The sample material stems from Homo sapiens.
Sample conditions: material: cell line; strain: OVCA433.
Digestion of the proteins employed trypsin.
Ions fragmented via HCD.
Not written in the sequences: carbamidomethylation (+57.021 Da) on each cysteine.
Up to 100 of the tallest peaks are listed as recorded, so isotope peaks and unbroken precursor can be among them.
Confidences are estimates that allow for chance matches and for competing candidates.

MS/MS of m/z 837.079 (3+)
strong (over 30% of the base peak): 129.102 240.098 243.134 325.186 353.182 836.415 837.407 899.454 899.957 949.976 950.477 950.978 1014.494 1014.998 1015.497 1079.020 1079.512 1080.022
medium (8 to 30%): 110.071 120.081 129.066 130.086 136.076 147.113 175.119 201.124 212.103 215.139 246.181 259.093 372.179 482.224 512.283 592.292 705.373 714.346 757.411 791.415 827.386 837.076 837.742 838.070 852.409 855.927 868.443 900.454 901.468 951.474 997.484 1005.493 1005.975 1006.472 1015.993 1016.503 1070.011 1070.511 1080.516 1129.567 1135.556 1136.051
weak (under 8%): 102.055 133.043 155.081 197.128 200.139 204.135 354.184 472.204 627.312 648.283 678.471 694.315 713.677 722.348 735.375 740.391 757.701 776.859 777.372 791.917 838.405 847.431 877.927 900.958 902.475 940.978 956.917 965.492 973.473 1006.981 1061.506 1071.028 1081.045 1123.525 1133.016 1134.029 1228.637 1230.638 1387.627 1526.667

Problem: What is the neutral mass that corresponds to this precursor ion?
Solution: The value is 2508.215 Da, the product of (m/z − 1.00728) and 3.

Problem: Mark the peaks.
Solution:
- 147.113: y1 +K
- 246.181: y2 +V
- 512.283: y4 +HE
- 627.312: y5 +D
- 740.391: y6 +L
- 868.443: y7 +Q
- 997.484: y8 +E
- 791.415: y13^2+
- 855.927: y14^2+ +E
- 899.454: y15^2+ +S
- 949.976: y16^2+ +T
- 1014.494: y17^2+ +E
- 1079.020: y18^2+ +E
- 1135.556: y19^2+ +L
- 240.098: b2 +(-17.03)-QQ
- 353.182: b3 +L
- 482.224: b4 +E
- 129.102: y1-H2O
- 130.086: y1-NH3
- 847.431: y14-NH3^2+
- 940.978: y16-H2O^2+
- 1005.493: y17-H2O^2+
- 1005.975: y17-NH3^2+
- 1070.011: y18-H2O^2+
- 694.315: b6-H2O
- 1123.525: b19-H2O^2+
- 212.103: a2
- 325.186: a3
- 837.076: precursor^3+
- 215.139: LE-CO internal
- 243.134: LE internal
- 259.093: EE internal
- 372.179: LEE internal
- 102.055: Imm-E
- 110.071: Imm-H
- 354.184: b3 isotope
- 791.917: y13^2+ isotope
- 837.407: precursor^3+ isotope
- 837.742: precursor^3+ 2nd isotope
- 838.070: precursor^3+ 3rd isotope
- 899.957: y15^2+ isotope
- 900.454: y15^2+ 2nd isotope
- 900.958: y15^2+ 3rd isotope
- 950.477: y16^2+ isotope
- 950.978: y16^2+ 2nd isotope
- 951.474: y16^2+ 3rd isotope
- 1006.472: y17-NH3^2+ isotope
- 1006.981: y17-NH3^2+ 2nd isotope
- 1014.998: y17^2+ isotope
- 1015.497: y17^2+ 2nd isotope
- 1015.993: y17^2+ 3rd isotope
- 1070.511: y18-H2O^2+ isotope
- 1079.512: y18^2+ isotope
- 1080.022: y18^2+ 2nd isotope
- 1080.516: y18^2+ 3rd isotope
- 1136.051: y19^2+ isotope

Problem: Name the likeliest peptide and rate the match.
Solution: (-17.03)-QQLEETSEIRSDLEQLDHEVK 0.99

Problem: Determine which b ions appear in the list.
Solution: b2, b3 and b4.

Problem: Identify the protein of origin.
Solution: Microtubule-actin cross-linking factor 1, isoforms 1/2/3/4/5 (MACF1, Q9UPN3), residues 4726 to 4746.